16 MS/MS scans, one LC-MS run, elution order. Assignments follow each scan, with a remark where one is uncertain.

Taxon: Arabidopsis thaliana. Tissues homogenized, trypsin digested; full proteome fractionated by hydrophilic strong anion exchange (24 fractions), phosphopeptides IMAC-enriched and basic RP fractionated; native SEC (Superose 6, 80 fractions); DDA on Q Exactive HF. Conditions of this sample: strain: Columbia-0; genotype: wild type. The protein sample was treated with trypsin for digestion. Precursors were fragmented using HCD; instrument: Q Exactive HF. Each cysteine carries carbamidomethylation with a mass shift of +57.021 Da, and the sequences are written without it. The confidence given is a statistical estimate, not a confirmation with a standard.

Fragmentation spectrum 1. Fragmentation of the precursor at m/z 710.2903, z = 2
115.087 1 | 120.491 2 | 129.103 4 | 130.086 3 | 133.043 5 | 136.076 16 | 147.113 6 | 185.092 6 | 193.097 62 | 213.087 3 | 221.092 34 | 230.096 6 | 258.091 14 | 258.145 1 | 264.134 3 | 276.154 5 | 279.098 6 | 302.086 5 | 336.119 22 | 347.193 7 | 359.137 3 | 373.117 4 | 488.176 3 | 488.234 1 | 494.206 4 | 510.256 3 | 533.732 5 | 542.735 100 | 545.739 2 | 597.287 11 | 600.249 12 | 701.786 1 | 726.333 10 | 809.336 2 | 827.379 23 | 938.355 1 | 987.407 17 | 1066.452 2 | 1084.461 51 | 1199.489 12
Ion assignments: {"y9(2+)": 542.735, "a2": 193.097, "y9": 1084.461, "b2": 221.092, "y7": 827.379, "b3": 336.119, "y8": 987.407, "Y immonium": 136.076, "internal PC": 258.091, "y10(2+)": 600.249, "y10": 1199.489, "y5": 597.287, "y6": 726.333, "y3": 347.193, "internal DP-CO": 185.092, "internal YD": 279.098, "y1": 147.113, "internal PC-CO": 230.096, "y9-H2O(2+)": 533.732, "C(cam) immonium": 133.043, "y2": 276.154, "y8(2+)": 494.206, "y1-H2O": 129.103, "internal DPC": 373.117, "internal PCT": 359.137, "y4": 510.256, "y1-NH3": 130.086, "internal DP": 213.087, "y9-H2O": 1066.452, "y2-H2O": 258.145}
First choice: GYDPCTESYAEK
Conf.: very high
Chemical formula: C60H86N14O24S
Mass error: +0.0 ppm
Backbone bonds with an ion: 10 of 11
Specificity: one end was not made by the enzyme

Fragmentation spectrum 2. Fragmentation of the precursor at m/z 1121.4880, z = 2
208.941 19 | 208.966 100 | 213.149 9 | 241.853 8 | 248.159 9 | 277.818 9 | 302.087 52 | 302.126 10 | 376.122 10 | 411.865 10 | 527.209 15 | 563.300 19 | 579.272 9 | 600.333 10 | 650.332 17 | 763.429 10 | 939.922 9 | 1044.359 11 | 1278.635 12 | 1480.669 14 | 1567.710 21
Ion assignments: {"y15": 1567.710, "y5": 563.300, "y6": 650.332, "b5-H2O": 527.209, "y14": 1480.669, "y2": 248.159}
First choice: ENTEAESSN[Deamidated]GNESQLSSDLTK with an M+1 precursor
Conf.: moderate
Lower-ranked matches: ENTEAESSNGN[Deamidated]ESQLSSDLTK with an M+1 precursor (very low)

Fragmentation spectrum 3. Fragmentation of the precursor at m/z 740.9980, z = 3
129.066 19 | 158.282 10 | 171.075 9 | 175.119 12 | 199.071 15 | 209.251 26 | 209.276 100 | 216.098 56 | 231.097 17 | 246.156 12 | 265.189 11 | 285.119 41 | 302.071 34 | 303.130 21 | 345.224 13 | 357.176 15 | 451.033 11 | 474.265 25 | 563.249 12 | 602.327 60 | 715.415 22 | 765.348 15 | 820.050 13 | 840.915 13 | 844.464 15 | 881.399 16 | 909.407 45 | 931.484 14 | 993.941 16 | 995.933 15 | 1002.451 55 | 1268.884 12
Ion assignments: {"y5": 602.327, "b2": 216.098, "y18(2+)": 1002.451, "y16(2+)": 909.407, "b3-H2O": 285.119, "y4": 474.265, "y6": 715.415, "b3": 303.130, "y18-NH3(2+)": 993.941, "b2-NH3": 199.071, "internal QEV": 357.176, "y8": 931.484, "y3": 345.224, "y2": 246.156, "y1": 175.119}
First choice: TNSVSAMHEDDTSELQEVAR with an M+2 precursor
Conf.: high
Chemical formula: C88H143N27O38S
Backbone bonds with an ion: 10 of 19

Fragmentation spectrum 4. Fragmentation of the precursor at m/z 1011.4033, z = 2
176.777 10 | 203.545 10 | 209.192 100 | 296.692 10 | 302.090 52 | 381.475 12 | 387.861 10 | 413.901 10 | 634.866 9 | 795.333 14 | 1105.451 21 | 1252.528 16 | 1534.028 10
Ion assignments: {"y9": 1105.451, "y10": 1252.528, "y7": 795.333}
First choice: NEM[Oxidation]SQYFFYTCQSDGK with an M+1 precursor
Conf.: low
Lower-ranked matches: N[Deamidated]EM[Oxidation]SQYFFYTCQSDGK (very low)
A deamidated peptide is hard to tell from a heavier isotope of the unmodified one.

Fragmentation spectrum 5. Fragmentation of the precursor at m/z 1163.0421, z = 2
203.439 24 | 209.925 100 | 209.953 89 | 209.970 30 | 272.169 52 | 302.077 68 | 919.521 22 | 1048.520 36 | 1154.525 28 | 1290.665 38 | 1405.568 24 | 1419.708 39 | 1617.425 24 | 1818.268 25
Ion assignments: {"y2": 272.169, "y12": 1419.708, "y11": 1290.665, "b13": 1405.568}
First choice: SMAEENGSVELEEFEVSGKPR with an M+1 precursor
Conf.: low

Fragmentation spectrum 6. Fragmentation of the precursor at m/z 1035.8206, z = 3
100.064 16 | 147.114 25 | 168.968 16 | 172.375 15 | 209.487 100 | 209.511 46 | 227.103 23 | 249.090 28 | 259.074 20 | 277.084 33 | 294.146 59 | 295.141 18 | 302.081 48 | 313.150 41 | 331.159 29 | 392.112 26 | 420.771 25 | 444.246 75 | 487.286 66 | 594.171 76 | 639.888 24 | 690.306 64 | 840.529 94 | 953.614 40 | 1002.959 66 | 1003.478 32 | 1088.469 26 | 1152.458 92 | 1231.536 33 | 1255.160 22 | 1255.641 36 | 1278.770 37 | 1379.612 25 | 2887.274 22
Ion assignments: {"y7": 840.529, "b5": 594.171, "y8": 953.614, "y11": 1278.770, "b2": 277.084, "a2": 249.090, "b3": 392.112, "y1": 147.114, "y7(2+)": 420.771, "y11(2+)": 639.888, "y24(2+)": 1255.160, "b2-H2O": 259.074}
First choice: M[Oxidation]EDSDPEDGIQGSSGSTDPEVLPQNLLKK with an M+3 precursor
Conf.: high
Lower-ranked matches: M[Oxidation]EDSDPEDGIQ[Deamidated]GSSGSTDPEVLPQNLLKK with an M+2 precursor (very low)
A deamidated peptide is hard to tell from a heavier isotope of the unmodified one.
Chemical formula: C128H208N34O53S
Backbone bonds with an ion: 7 of 28

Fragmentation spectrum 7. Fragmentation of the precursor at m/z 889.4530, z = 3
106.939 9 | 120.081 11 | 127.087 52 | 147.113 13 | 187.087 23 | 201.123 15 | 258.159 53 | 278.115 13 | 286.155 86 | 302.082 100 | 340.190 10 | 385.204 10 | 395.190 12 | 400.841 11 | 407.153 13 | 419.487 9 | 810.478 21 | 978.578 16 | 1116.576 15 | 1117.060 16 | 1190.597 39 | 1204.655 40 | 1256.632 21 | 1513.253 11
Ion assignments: {"b2": 286.155, "a2": 258.159, "y11": 1204.655, "y7": 810.478, "y9": 978.578, "y20(2+)": 1116.576, "y1": 147.113, "internal PEPA": 395.190, "F immonium": 120.081, "internal LPE": 340.190}
First choice: VWFGNEEDLEQLPEPAPPNKVQK with an M+2 precursor
Conf.: low
Lower-ranked matches: VWFGN[Deamidated]EEDLEQLPEPAPPNKVQK with an M+1 precursor (very low); VWFGNEEDLEQ[Deamidated]LPEPAPPNKVQK with an M+1 precursor (very low)
A deamidated peptide is hard to tell from a heavier isotope of the unmodified one.

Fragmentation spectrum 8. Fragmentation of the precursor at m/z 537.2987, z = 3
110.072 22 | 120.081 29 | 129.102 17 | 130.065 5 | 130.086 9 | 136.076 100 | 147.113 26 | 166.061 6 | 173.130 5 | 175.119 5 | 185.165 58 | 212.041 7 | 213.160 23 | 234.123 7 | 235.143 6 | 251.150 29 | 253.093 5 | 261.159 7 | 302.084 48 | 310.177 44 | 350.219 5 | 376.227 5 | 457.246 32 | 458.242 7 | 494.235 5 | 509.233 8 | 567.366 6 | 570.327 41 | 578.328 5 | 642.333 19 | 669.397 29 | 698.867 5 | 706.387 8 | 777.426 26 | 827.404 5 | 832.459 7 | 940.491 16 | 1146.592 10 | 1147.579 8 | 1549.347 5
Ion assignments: {"Y immonium": 136.076, "a2": 185.165, "y2": 310.177, "y4": 570.327, "y3": 457.246, "internal LH": 251.150, "y5": 669.397, "F immonium": 120.081, "b7": 777.426, "y1": 147.113, "b2": 213.160, "H immonium": 110.072, "y10(2+)": 642.333, "y1-H2O": 129.102, "b8": 940.491, "y9": 1146.592, "y1-NH3": 130.086, "b6": 706.387, "y6": 832.459, "internal LF": 261.159, "internal HD": 253.093, "internal VLH": 350.219, "internal LHDQ": 494.235, "y11(2+)": 698.867, "b5": 578.328}
First choice: LVLHDQAYVLFYK with an M+1 precursor
Conf.: very high
Chemical formula: C79H117N17O19
Backbone bonds with an ion: 11 of 12

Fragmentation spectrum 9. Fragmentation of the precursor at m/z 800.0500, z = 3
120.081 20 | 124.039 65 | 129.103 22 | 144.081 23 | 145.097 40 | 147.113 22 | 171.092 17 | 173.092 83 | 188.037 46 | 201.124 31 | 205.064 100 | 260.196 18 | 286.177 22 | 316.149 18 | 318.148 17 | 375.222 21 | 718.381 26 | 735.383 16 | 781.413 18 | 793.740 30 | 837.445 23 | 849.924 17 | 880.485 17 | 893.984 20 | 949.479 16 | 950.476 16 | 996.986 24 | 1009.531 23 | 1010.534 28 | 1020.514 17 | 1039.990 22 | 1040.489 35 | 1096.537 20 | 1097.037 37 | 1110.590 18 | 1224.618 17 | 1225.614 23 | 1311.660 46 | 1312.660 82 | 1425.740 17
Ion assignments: {"b2": 205.064, "y18(2+) 13C": 1097.037, "y17(2+) 13C": 1040.489, "y17(2+)": 1039.990, "y1": 147.113, "y1-H2O": 129.103, "F immonium": 120.081, "y18(2+)": 1096.537, "b3": 318.148}
First choice: GM[Oxidation]ISSCFEPHLTPYIELEEK with an M+2 precursor
Conf.: low

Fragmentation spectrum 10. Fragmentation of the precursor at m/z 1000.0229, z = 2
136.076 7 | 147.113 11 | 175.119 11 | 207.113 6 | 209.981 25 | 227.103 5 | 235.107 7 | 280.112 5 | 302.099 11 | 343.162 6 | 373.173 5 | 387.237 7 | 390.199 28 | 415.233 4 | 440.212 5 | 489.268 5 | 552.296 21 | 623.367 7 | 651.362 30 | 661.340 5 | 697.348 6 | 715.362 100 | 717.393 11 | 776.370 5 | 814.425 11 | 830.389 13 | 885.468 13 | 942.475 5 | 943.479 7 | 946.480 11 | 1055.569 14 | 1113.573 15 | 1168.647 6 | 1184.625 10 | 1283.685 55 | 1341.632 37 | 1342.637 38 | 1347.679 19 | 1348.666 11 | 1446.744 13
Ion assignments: {"y6": 715.362, "b12": 1283.685, "b6": 651.362, "y3": 390.199, "b5": 552.296, "y12": 1347.679, "y10": 1113.573, "b10": 1055.569, "y7": 830.389, "y13": 1446.744, "b8": 885.468, "b7": 814.425, "y1": 147.113, "y11": 1184.625, "internal YA": 235.107, "Y immonium": 136.076, "a6": 623.367, "y8": 943.479, "a4": 387.237, "y6-H2O": 697.348, "internal YA-CO": 207.113, "b11": 1168.647, "internal EVN": 343.162, "internal PE": 227.103, "internal PEVN": 440.212, "y4": 489.268, "y3-NH3": 373.173, "b9": 942.475, "b4": 415.233}
First choice: FPGLHVYAGIIDPEVNEK with an M+1 precursor
Conf.: very high
Chemical formula: C93H140N22O27
Backbone bonds with an ion: 12 of 17

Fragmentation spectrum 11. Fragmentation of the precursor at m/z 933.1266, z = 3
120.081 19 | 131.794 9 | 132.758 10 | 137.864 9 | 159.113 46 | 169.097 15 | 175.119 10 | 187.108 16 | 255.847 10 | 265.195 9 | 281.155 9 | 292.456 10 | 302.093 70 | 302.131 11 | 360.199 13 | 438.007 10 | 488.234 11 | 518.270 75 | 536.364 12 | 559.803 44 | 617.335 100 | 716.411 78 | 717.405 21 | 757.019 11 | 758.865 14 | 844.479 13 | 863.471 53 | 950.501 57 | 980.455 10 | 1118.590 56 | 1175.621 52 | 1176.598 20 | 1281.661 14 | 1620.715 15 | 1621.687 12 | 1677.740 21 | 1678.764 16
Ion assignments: {"y6": 617.335, "y7": 716.411, "y5": 518.270, "y9": 950.501, "y11": 1118.590, "y8": 863.471, "y12": 1175.621, "a2": 159.113, "y11(2+)": 559.803, "b15": 1677.740, "F immonium": 120.081, "b2": 187.108, "b14": 1620.715, "b2-H2O": 169.097, "y3": 360.199, "b5": 488.234, "internal TEA": 302.131, "y1": 175.119}
First choice: SVTEAVFEREDEDLGPASFVVSAGQR with an M+2 precursor
Conf.: high
Chemical formula: C120H187N33O44
Backbone bonds with an ion: 11 of 25

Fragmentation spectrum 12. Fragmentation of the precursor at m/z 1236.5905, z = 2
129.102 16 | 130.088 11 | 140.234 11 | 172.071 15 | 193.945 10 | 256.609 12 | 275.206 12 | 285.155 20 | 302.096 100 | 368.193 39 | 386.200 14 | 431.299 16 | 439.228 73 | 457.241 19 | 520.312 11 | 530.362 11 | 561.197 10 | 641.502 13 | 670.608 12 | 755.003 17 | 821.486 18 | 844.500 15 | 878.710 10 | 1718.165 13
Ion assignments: {"b4-H2O": 439.228, "b3-H2O": 368.193, "b2": 285.155, "b4": 457.241, "y8": 821.486, "y4": 431.299, "y1-H2O": 129.102, "b1": 172.071, "b3": 386.200, "y2": 275.206, "y5": 530.362, "y1-NH3": 130.088}
First choice: [Carbamyl]-QLTAFGSDDGTVWDDGAYVGVKK
Conf.: low

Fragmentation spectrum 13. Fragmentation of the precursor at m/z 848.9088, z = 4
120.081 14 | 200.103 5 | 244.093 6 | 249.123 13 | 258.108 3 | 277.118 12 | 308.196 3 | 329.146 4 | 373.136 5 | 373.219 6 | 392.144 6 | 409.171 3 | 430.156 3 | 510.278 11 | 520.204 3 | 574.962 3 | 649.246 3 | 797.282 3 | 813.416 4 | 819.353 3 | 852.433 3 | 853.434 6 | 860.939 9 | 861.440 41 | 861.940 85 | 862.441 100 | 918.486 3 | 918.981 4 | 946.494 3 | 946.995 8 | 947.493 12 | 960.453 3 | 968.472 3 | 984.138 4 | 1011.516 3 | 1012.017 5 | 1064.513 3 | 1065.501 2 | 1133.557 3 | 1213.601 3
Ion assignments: no ion series assigned
First choice: unidentified

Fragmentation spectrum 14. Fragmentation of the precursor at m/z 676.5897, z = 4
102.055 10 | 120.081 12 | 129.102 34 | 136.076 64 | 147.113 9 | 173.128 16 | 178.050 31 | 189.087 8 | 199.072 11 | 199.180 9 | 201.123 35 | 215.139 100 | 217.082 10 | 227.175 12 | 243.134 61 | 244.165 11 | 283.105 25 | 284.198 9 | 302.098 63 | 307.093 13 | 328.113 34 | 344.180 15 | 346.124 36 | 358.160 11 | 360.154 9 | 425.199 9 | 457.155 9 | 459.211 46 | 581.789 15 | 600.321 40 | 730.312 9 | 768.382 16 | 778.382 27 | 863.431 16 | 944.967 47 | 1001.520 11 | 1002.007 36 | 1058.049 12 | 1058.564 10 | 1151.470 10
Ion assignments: {"a2": 215.139, "Y immonium": 136.076, "b2": 243.134, "y16(2+)": 944.967, "b4": 459.211, "y5": 600.321, "internal EDT": 346.124, "internal EDT-H2O": 328.113, "y1-H2O": 129.102, "y13(2+)": 778.382, "y15(2+)": 863.431, "internal TEL": 344.180, "internal LI": 227.175, "y18(2+)": 1058.049, "b3": 358.160, "y17(2+)": 1001.520, "internal DT-H2O": 199.072, "y2": 244.165, "E immonium": 102.055, "internal DT": 217.082, "y1": 147.113, "internal LI-CO": 199.180, "internal GIL": 284.198, "internal DT-CO": 189.087}
First choice: LEDTELIYGILIDKDM[Oxidation]SHPQMPK with an M+1 precursor
Conf.: high
Chemical formula: C119H192N28O39S2
Backbone bonds with an ion: 11 of 22

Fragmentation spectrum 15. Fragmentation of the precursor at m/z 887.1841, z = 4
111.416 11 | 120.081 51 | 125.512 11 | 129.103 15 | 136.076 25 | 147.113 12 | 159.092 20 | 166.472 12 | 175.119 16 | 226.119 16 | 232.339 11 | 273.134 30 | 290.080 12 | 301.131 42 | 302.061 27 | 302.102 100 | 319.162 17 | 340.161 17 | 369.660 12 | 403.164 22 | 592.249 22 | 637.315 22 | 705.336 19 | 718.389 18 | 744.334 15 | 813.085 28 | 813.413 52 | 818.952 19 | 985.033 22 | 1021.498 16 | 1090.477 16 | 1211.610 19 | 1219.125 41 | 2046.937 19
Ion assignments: {"y22(3+) 13C": 813.413, "b2": 301.131, "y22(2+)": 1219.125, "a2": 273.134, "y22(3+)": 813.085, "Y immonium": 136.076, "internal ICE": 403.164, "y17(2+)": 985.033, "b4": 592.249, "W immonium": 159.092, "b5": 705.336, "y14(2+)": 818.952, "internal PGAN": 340.161, "internal PGA": 226.119, "b8-NH3": 1090.477, "y1-H2O": 129.103, "y1": 147.113}
First choice: NWYQICELPGANETACSQYVLHLHQTGLLK with an M+2 precursor
Conf.: low

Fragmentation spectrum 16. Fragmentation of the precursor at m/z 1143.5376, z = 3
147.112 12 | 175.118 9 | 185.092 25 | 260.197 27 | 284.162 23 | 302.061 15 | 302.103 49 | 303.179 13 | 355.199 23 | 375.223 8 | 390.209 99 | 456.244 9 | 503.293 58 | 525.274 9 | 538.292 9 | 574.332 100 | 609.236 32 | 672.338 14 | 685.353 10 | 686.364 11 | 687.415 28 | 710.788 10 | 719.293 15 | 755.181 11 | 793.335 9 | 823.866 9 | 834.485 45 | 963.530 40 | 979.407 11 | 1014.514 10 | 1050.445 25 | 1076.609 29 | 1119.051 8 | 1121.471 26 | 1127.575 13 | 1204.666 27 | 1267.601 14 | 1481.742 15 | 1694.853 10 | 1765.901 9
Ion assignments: {"y5": 574.332, "y3": 390.209, "y4": 503.293, "y7": 834.485, "y8": 963.530, "b6": 609.236, "y9": 1076.609, "y6": 687.415, "y10": 1204.666, "b11": 1121.471, "b10": 1050.445, "internal PS": 185.092, "b15(2+)": 719.293, "y2": 303.179, "b9": 979.407, "b15-NH3(2+)": 710.788, "b8": 793.335, "y1": 175.118, "b17-NH3(2+)": 823.866}
First choice: N[Deamidated]GNAHNPSWAAGGDSILADSGTEQLEFIALSQR with an M+1 precursor
Conf.: moderate
Lower-ranked matches: NGN[Deamidated]AHNPSWAAGGDSILADSGTEQLEFIALSQR with an M+1 precursor (very low); NGNAHN[Deamidated]PSWAAGGDSILADSGTEQLEFIALSQR with an M+1 precursor (very low)